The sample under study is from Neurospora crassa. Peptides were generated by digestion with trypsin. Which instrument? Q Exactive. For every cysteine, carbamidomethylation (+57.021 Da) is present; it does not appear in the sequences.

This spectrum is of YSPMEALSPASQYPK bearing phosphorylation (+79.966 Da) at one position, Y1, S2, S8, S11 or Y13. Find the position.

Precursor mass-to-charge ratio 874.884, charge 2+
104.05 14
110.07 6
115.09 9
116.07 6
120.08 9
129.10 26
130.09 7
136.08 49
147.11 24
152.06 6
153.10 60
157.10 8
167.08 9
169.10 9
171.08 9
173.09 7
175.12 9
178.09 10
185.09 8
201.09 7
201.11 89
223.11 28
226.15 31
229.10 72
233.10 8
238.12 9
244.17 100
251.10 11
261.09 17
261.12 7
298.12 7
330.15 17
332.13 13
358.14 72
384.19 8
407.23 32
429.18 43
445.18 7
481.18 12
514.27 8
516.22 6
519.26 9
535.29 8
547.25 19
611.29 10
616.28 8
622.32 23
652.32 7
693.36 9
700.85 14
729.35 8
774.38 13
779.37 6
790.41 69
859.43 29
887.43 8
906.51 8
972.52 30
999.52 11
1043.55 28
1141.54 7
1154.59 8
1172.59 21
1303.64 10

The assignment to S8 agrees with y5 at 622.32, y6 at 693.36 and y7 at 790.41, while the assignment to S11 does not. A modification at S8 accounts for y3 at 407.23, y5 at 622.32 and y7 at 790.41, whereas one at Y13 does not. The modification must be on S8, not on S2, to fit b2 at 251.10 and y10 at 1141.54. S8 is the modified position, so the peptide reads YSPMEALS[Phospho]PASQYPK.

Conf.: very high
Matched peaks:
mz,ion
147.11,y1
244.17,y2
407.23,y3
535.29,y4
622.32,y5
693.36,y6
790.41,y7
1141.54,y10
251.10,b2
129.10,y1-18
130.09,y1-17
226.15,y2-18
859.43,y8-98
972.52,y9-98
1043.55,y10-98
1172.59,y11-98
1303.64,y12-98
652.32,y12-98^2+
700.85,y13-98^2+
233.10,b2-18
330.15,b3-18
223.11,a2
157.10,internal-SP-28
167.08,internal-SP-18
169.10,internal-PA
173.09,internal-EA-28
185.09,internal-SP
201.09,internal-EA
201.11,internal-PM-28
229.10,internal-PM
261.09,internal-ME
261.12,internal-YP
332.13,internal-MEA
358.14,internal-PME
384.19,internal-PASQ
429.18,internal-PMEA
445.18,internal-SPME
547.25,internal-PASQY
104.05,imm M
136.08,imm Y